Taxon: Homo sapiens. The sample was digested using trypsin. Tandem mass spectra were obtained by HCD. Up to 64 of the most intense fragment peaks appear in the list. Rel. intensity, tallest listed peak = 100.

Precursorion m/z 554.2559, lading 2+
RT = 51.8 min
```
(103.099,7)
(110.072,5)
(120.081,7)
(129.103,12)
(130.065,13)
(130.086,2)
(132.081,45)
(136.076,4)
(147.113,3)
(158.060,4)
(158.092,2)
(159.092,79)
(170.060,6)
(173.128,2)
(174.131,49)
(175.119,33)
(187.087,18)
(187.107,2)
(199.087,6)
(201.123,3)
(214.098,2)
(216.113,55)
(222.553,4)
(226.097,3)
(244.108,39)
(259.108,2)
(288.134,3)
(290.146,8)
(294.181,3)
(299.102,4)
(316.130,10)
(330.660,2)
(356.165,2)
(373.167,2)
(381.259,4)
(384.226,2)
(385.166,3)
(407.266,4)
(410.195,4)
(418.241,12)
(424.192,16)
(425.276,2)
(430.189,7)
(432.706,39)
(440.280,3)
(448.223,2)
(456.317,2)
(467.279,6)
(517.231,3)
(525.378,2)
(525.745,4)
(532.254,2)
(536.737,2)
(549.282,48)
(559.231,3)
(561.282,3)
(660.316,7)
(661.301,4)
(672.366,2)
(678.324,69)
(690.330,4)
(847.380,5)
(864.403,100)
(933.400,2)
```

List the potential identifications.
GWWEMKDR, 0.99

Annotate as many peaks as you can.
y1-NH3: 158.092
W immonium: 159.092
y1: 175.119
a2: 216.113
b2-H2O: 226.097
b2: 244.108
int(WE-CO): 288.134
y2: 290.146
int(WE): 316.130
y5-H2O^2: 330.660
int(WW): 373.167
y3: 418.241
y6-NH3^2: 424.192
b3: 430.189
y6^2: 432.706
y7-NH3^2: 517.231
y7^2: 525.745
y4-NH3: 532.254
y4: 549.282
b4: 559.231
y5-H2O: 660.316
y5-NH3: 661.301
y5: 678.324
y6-NH3: 847.380
y6: 864.403
b7: 933.400

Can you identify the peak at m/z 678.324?
m/z 678.324 represents y5, namely the last 5 residues (EMKDR), charge 1+.

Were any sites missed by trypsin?
1, on the C-terminal side of K6.

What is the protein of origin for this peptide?
Sulfotransferase 1C2 (SULT1C2, O00338), residues 179 to 186.

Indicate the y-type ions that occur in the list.
y1, y2, y3, y4, y5, y6 and y7.